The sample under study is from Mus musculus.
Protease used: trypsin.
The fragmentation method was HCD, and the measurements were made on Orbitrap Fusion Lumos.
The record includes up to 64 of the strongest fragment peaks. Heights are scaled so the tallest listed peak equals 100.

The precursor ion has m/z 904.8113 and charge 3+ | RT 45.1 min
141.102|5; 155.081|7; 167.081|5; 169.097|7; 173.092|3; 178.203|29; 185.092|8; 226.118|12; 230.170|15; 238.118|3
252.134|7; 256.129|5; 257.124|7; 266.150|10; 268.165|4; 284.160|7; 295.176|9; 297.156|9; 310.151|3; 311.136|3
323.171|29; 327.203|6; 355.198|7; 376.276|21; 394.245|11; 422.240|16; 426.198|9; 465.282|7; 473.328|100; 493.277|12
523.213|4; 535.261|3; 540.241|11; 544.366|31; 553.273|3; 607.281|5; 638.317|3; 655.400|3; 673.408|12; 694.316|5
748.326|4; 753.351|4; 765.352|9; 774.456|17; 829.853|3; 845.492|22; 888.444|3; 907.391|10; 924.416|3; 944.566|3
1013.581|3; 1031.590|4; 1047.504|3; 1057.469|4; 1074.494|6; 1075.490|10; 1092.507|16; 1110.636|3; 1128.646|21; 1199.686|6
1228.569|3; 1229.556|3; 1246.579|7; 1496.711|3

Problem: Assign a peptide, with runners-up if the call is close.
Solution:
1. QGAAPQAENGPAPGPAVAPSVATEAPK[TMT6plex] [0.99]

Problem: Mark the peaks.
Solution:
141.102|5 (internal AP-28); 155.081|7 (internal GP); 167.081|5 (internal PS-18); 169.097|7 (internal AP); 173.092|3 (internal AT); 178.203|29 (n/a); 185.092|8 (internal PS); 226.118|12 (internal PQ); 230.170|15 (whole tag); 238.118|3 (internal APS-18)
252.134|7 (internal PGP); 256.129|5 (internal APS); 257.124|7 (b3); 266.150|10 (internal PAP); 268.165|4 (internal PAV); 284.160|7 (internal PSV); 295.176|9 (n/a); 297.156|9 (internal APQ); 310.151|3 (b4-18); 311.136|3 (b4-17)
323.171|29 (internal GPAP); 327.203|6 (n/a); 355.198|7 (internal VAPS); 376.276|21 (y1); 394.245|11 (n/a); 422.240|16 (internal PGPAV); 426.198|9 (internal PQAE); 465.282|7 (n/a); 473.328|100 (y2); 493.277|12 (internal PGPAVA)
523.213|4 (n/a); 535.261|3 (b6-18); 540.241|11 (internal PQAEN); 544.366|31 (y3); 553.273|3 (b6); 607.281|5 (b7-17); 638.317|3 (n/a); 655.400|3 (y4-18); 673.408|12 (y4); 694.316|5 (n/a)
748.326|4 (n/a); 753.351|4 (b8); 765.352|9 (n/a); 774.456|17 (y5); 829.853|3 (n/a); 845.492|22 (y6); 888.444|3 (n/a); 907.391|10 (b10-17); 924.416|3 (b10); 944.566|3 (y7)
1013.581|3 (y8-18); 1031.590|4 (y8); 1047.504|3 (n/a); 1057.469|4 (n/a); 1074.494|6 (b12-18); 1075.490|10 (b12-17); 1092.507|16 (b12); 1110.636|3 (y9-18); 1128.646|21 (y9); 1199.686|6 (y10)
1228.569|3 (b14-18); 1229.556|3 (b14-17); 1246.579|7 (b14); 1496.711|3 (b17-17)